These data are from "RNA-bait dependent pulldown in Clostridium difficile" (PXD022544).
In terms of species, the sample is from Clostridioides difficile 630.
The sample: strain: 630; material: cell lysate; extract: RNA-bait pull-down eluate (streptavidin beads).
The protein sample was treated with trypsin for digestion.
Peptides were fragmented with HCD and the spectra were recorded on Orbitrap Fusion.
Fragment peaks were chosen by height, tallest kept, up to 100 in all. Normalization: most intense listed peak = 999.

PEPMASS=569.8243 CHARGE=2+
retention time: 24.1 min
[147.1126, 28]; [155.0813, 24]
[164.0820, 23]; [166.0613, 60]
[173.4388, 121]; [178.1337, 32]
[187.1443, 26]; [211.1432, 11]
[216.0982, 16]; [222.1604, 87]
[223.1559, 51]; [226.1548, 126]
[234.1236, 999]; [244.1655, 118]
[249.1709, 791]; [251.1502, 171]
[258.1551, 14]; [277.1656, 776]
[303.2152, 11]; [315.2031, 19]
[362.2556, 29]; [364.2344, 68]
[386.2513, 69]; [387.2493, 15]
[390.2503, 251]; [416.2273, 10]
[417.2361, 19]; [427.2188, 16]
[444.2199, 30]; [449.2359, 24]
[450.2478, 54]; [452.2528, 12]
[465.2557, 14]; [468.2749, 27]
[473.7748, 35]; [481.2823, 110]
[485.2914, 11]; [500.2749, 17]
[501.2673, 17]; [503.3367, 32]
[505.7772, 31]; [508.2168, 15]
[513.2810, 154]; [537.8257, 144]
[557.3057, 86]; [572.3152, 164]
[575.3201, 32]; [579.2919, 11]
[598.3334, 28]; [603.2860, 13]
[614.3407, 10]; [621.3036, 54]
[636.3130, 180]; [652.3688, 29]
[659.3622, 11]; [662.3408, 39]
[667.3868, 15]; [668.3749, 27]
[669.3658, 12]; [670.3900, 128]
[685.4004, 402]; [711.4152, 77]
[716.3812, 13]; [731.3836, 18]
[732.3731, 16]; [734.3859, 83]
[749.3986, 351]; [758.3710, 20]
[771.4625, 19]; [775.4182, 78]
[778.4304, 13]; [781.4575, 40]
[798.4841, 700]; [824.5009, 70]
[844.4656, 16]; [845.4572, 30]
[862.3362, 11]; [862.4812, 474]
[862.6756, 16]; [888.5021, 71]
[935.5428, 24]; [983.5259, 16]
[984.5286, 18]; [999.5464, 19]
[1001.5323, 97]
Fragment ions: 147.1126 (y1 +K), 303.2152 (y2 +R), 450.2478 (y3 +M[Oxidation]), 579.2919 (y4 +E), 636.3130 (y5 +G), 749.3986 (y6 +L), 862.4812 (y7 +I), 999.5464 (y8 +H), 500.2749 (y8 2+), 277.1656 (b2 +[Delta:H(2)C(2)]-IH), 390.2503 (b3 +I), 503.3367 (b4 +L), 386.2513 (y3-CH4SO), 572.3152 (y5-CH4SO), 685.4004 (y6-CH4SO), 731.3836 (y6-H2O), 732.3731 (y6-NH3), 798.4841 (y7-CH4SO), 844.4656 (y7-H2O), 845.4572 (y7-NH3), 935.5428 (y8-CH4SO), 468.2749 (y8-CH4SO 2+), 249.1709 (a2), 362.2556 (a3), 537.8257 (precursor-CH4SO 2+), 364.2344 (int. HIL)
Candidate: [Delta:H(2)C(2)]-IHILGEM[Oxidation]RK (85%)
Modifications: an acetaldehyde adduct on the N-terminus and oxidation on M7 | Error: +1.1 ppm | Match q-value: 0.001 | Taxon: Clostridioides difficile | Observed mass: 1137.634 Da